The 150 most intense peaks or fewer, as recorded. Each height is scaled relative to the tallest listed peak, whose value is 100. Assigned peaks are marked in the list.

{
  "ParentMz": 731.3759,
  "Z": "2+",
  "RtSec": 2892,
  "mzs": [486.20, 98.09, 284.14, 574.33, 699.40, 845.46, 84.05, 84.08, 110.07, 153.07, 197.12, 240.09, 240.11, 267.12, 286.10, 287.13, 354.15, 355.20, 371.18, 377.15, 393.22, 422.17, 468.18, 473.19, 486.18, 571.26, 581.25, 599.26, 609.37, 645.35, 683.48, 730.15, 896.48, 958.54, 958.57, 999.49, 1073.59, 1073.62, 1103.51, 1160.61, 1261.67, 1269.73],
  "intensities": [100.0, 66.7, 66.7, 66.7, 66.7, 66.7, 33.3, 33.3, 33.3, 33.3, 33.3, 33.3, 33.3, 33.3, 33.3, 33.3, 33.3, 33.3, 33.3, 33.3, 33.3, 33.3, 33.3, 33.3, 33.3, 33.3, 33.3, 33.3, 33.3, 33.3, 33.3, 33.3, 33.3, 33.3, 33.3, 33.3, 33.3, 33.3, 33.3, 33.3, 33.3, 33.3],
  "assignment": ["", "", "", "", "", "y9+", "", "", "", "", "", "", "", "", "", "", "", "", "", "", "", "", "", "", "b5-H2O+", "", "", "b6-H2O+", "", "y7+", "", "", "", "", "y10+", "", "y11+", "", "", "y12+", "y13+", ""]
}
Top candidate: EATSDLISAGADAIK
Posterior probability: 90%
Close rivals: n/a
Mods: none; Elemental formula: C61H104N16O25; Calculated mass: 1460.7359 Da; Intensity explained: 18%; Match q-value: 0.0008; Protein match: Inosine-5'-monophosphate dehydrogenase (guaB, P56088); Residues: 277-291; Organism: Helicobacter pylori; Order taken from the database: E1-A2, I7-S8, A9-K15

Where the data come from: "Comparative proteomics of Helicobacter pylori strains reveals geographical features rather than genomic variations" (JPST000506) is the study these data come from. The sample: organism: Helicobacter pylori. The digestion used trypsin.